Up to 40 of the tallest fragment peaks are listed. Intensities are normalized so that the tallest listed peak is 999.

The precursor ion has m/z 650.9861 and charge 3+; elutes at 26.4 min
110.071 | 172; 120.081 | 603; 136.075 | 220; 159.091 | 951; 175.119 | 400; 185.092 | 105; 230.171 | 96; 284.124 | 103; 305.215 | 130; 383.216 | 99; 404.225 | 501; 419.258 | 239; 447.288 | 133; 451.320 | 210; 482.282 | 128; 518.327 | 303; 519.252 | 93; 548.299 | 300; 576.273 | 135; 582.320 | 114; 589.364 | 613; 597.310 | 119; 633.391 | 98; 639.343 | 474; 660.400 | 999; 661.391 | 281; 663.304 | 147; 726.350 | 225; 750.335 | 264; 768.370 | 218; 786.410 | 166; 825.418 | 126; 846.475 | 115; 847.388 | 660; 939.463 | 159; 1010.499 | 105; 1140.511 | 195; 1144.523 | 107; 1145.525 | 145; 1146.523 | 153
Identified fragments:
| m/z | ion |
|---|---|
| 175.119 | y1 +R |
| 404.225 | y4 +GTA |
| 519.252 | y5 +N[+0.9840] |
| 576.273 | y6 +G |
| 663.304 | y7 +S |
| 750.335 | y8 +S |
| 847.388 | y9 +P |
| 447.288 | b2 +[+304.2071]-AA |
| 518.327 | b3 +A |
| 589.364 | b4 +A |
| 660.400 | b5 +A |
| 846.475 | b6 +W |
| 185.092 | int(PS) |
| 159.091 | immonium W |
| 305.215 | cleaved tag |
Call: [+304.2071]-AAAAAWEEPSSGN[+0.9840]GTAR (0.99)
Modified residues: a TMTpro tag on the N-terminus and deamidation on N13 | Precursor mass error: -2.0 ppm | Matched intensity: 53% | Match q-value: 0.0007 | Species: Homo sapiens

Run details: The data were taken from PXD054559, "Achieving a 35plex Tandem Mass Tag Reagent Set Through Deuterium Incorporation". Species sampled: Homo sapiens. Conditions of this sample: material: cells. Digestion of the proteins employed trypsin. Fragmented by HCD.